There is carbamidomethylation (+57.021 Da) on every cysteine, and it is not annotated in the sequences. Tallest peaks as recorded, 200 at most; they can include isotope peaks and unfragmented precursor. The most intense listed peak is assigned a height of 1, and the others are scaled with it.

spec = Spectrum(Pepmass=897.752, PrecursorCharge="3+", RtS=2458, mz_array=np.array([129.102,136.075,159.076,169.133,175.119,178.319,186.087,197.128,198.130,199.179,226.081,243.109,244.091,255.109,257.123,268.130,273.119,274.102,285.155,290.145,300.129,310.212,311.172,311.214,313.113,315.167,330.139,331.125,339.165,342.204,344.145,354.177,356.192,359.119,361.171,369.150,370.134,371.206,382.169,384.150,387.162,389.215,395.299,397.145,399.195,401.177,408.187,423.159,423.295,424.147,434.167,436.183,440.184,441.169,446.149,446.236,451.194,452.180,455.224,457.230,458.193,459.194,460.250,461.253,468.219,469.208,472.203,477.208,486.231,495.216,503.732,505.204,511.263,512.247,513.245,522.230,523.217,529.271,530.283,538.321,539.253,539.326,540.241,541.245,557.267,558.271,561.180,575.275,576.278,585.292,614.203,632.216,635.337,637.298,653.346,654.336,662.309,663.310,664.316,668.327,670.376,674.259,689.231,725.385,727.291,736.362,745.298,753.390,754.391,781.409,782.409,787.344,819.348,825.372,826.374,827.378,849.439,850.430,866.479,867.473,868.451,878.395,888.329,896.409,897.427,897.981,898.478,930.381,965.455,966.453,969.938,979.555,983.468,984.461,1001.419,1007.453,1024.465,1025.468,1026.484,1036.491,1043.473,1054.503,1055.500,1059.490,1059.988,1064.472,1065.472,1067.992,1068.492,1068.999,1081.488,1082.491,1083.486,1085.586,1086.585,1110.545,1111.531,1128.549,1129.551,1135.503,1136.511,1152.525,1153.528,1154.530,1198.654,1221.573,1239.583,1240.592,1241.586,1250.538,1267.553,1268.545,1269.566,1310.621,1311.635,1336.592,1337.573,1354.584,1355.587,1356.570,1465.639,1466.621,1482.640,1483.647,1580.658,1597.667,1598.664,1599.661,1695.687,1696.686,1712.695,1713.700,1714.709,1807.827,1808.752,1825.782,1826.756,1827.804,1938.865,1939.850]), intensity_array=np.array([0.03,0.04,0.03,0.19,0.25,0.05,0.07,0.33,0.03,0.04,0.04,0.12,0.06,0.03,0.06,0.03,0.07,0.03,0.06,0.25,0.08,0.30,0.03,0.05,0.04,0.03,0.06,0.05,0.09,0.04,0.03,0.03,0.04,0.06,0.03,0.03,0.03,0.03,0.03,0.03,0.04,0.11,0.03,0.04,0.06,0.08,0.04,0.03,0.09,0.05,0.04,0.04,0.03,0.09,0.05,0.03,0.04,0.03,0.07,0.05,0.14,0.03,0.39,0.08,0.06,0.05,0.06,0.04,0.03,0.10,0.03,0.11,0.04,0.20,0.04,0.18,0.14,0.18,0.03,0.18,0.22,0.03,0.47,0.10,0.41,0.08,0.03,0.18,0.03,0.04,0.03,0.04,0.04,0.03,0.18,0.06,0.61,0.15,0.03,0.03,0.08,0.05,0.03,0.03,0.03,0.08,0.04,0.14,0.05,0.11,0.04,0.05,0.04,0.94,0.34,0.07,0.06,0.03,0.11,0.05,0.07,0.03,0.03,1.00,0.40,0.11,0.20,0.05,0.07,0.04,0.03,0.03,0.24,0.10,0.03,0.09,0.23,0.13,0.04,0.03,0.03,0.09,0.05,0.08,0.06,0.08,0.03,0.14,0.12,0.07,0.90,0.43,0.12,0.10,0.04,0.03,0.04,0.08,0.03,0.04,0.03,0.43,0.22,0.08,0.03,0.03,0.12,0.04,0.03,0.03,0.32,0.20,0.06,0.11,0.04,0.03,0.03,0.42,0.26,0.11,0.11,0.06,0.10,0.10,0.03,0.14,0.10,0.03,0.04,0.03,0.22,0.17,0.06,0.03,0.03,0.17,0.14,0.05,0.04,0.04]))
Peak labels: {"136.08": "immonium Y", "159.08": "b2+", "169.13": "internal-VP-CO", "175.12": "y1+", "186.09": "internal-QG", "197.13": "internal-VP", "198.13": "internal-VP M+1", "243.11": "internal-NQ", "244.09": "internal-DQ", "255.11": "b3-H2O+", "257.12": "internal-AGQ", "273.12": "b3+", "274.10": "internal-SDA", "285.16": "internal-QGV", "290.15": "y2+", "300.13": "internal-NQG", "310.21": "internal-PVI", "311.21": "internal-PVI M+1", "313.11": "internal-DQS-H2O", "330.14": "internal-SNQ", "331.13": "internal-DQS", "342.20": "internal-ILD", "344.15": "internal-LDD", "359.12": "internal-DDQ", "371.21": "y3-H2O+", "384.15": "b4-NH3+", "387.16": "internal-SNQG", "389.22": "y3+", "399.20": "internal-NQGV", "401.18": "b4+", "423.30": "internal-PVIL", "440.18": "b5-H2O+", "441.17": "b5-NH3+", "446.15": "internal-DDQS", "457.23": "internal-ILDD", "460.25": "y4+", "461.25": "y4+ M+1", "472.20": "internal-LDDQ", "503.73": "y9-H2O++", "529.27": "a6+", "538.32": "internal-PVILD", "539.25": "b6-H2O+", "539.33": "internal-PVILD M+1", "540.24": "b6-NH3+", "541.25": "b6-NH3+ M+1", "557.27": "b6+", "558.27": "b6+ M+1", "575.28": "y5+", "576.28": "y5+ M+1", "637.30": "b7-NH3+", "653.35": "internal-PVILDD", "662.31": "y6+", "663.31": "y6+ M+1", "664.32": "y6+ M+2", "736.36": "b8-NH3+", "753.39": "b8+", "754.39": "b8+ M+1", "825.37": "y7+", "826.37": "y7+ M+1", "827.38": "y7+ M+2", "849.44": "b9-NH3+", "866.48": "b9+", "878.40": "y8-H2O+", "969.94": "y18++", "979.56": "b10+", "1024.47": "y9+", "1025.47": "y9+ M+1", "1059.49": "y20-NH3++", "1059.99": "y20-NH3++ M+1", "1067.99": "y20++", "1068.49": "y20++ M+1", "1069.00": "y20++ M+2", "1081.49": "y10+", "1082.49": "y10+ M+1", "1083.49": "y10+ M+2", "1135.50": "y11-NH3+", "1136.51": "y11-NH3+ M+1", "1152.53": "y11+", "1153.53": "y11+ M+1", "1154.53": "y11+ M+2", "1267.55": "y12+", "1354.58": "y13+", "1355.59": "y13+ M+1", "1482.64": "y14+", "1483.65": "y14+ M+1", "1597.67": "y15+", "1598.66": "y15+ M+1", "1599.66": "y15+ M+2", "1712.70": "y16+", "1713.70": "y16+ M+1", "1714.71": "y16+ M+2", "1808.75": "y17-NH3+", "1825.78": "y17+", "1938.87": "y18+"}
Potential peptides:
1. ASNQGVPVILDDQSDAGQAYSDAVDR	0.99
PTMs: none
Elemental formula: C111H175N33O45
Monoisotopic mass: 2690.2420 Da
Explained intensity: 64%
Bonds covered: 21 of 25
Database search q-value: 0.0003
Stretches of unproven order: A1-S2, G5-V6, P7-V8, Q18-A19

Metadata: The proteins had been digested by trypsin. Instrument = LTQ Orbitrap Elite; fragmentation = HCD.